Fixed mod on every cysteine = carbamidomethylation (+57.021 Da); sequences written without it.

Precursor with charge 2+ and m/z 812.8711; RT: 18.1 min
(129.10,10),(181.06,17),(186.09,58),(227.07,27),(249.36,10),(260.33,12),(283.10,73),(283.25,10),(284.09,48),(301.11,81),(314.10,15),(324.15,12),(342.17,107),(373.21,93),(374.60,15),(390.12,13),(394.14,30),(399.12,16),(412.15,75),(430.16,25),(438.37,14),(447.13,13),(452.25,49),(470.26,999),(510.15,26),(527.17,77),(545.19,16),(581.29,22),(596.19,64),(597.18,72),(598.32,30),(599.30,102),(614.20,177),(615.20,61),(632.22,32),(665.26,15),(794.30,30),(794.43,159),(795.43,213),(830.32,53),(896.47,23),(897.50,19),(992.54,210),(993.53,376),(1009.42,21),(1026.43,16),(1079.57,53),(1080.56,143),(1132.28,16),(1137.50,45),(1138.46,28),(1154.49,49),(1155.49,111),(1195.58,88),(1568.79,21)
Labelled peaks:
470.26,y4
993.53,y9
795.43,y7
614.20,b6-H2O
1080.56,y10
1155.49,b11
599.30,y5
373.21,y3
1195.58,y11
301.11,DGQ internal
527.17,b5-H2O
412.15,b4-H2O
615.20,b6-NH3
186.09,GQ internal
830.32,b8
452.25,y4-H2O
284.09,b3-H2O
632.22,b6
1138.46,b11-NH3
227.07,b2-H2O
430.16,b4
896.47,y8
581.29,y5-H2O
1009.42,b10-NH3
1026.43,b10
545.19,b5
324.15,Q(+0.98)PP internal
129.10,y1-H2O
Best hit: EDGQDSPTPVQ(+0.98)PPEK, secure, 99%
PTMs: deamidation on Q11
Calculated mass: 1623.7264 Da
From protein: Beta-taxilin (TXLNB, Q8N3L3)
Protein positions: 33-47
Observed mass: 1623.728 Da
Residues the ladder does not order: E1-Q4, P9-V10, P13-K15

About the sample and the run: Species sampled: Homo sapiens. Proteins were proteolysed with trypsin. The method of fragmentation was HCD.